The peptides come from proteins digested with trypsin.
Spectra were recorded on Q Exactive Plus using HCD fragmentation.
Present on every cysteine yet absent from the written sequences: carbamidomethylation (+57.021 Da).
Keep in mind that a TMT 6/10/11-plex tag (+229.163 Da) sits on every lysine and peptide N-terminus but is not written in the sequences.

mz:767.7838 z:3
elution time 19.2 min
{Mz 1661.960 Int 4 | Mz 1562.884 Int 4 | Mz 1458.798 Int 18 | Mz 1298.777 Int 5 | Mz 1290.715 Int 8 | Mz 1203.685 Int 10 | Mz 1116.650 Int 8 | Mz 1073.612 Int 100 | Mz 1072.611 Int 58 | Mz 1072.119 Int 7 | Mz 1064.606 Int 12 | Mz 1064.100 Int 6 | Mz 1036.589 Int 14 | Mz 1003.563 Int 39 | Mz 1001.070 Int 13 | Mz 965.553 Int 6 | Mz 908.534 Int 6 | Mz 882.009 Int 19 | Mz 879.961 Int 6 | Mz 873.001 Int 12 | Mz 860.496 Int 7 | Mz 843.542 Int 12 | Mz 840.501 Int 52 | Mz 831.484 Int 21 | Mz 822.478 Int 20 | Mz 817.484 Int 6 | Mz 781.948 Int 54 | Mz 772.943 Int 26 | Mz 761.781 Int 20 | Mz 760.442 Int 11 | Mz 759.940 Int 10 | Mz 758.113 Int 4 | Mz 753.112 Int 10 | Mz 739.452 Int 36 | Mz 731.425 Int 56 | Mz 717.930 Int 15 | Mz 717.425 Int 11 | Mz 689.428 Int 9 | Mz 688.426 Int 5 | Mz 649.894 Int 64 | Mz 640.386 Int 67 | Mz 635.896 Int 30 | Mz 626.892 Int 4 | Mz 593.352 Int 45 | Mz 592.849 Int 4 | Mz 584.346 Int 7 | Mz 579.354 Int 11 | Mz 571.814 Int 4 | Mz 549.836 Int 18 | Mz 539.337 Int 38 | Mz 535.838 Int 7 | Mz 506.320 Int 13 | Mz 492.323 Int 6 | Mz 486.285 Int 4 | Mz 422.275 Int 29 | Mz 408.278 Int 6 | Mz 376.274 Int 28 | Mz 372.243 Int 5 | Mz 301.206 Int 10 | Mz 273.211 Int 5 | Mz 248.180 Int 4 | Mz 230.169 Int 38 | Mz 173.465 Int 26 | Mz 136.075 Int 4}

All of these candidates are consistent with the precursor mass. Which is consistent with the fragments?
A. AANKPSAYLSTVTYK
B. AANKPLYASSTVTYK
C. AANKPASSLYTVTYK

Option C: AANKPASSLYTVTYK.

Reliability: 99%
Identified fragments:
mz,ion
136.075,immonium Y
230.169,intact tag
273.211,a1
301.206,b1
372.243,b2
376.274,y1
422.275,b4²⁺
486.285,b3
506.320,b6²⁺
539.337,y2
549.836,b7²⁺
584.346,b8-H2O²⁺
593.352,b8²⁺
640.386,y3
649.894,b9²⁺
731.425,b10²⁺
739.452,y4
761.781,precursor-H2O³⁺
772.943,b11-H2O²⁺
781.948,b11²⁺
831.484,b12²⁺
840.501,y5
843.542,b4
873.001,b13-H2O²⁺
882.009,b13²⁺
908.534,y12²⁺
965.553,y13²⁺
1001.070,y14²⁺
1003.563,y6
1116.650,y7
1203.685,y8
1290.715,y9
1298.777,b9
1458.798,y11
1562.884,b11
1661.960,b12